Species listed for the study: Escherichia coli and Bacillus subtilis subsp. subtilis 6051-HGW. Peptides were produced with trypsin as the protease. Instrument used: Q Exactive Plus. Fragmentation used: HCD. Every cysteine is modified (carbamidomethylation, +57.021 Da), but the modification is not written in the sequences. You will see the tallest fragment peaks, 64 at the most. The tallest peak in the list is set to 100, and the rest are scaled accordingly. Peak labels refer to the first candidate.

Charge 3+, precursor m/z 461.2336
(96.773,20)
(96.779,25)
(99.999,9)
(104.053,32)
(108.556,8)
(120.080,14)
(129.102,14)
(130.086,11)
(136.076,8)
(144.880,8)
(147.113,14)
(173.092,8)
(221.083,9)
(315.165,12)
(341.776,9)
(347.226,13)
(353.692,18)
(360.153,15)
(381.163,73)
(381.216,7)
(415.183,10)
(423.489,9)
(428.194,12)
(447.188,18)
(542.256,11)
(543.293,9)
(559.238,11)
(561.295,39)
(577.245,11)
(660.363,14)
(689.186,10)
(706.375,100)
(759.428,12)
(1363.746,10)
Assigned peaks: 104.053 (imm M), 120.080 (imm F), 129.102 (y1-H2O), 130.086 (y1-NH3), 147.113 (y1), 173.092 (b2), 315.165 (b4), 347.226 (y3), 353.692 (y6++), 360.153 (int PFD), 428.194 (b5-H2O), 447.188 (int PFDS), 559.238 (b6-H2O), 577.245 (b6), 706.375 (y6)
Rank 1: ATAAMMVPFDSIK
Assignment confidence: 99%
Competing matches: nothing close
PTMs: none
Precursor error: +0.6 ppm
Matched intensity: 50%
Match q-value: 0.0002
Organism: Escherichia coli
Residues the ladder does not order: A1-T2, P8-D10, S11-I12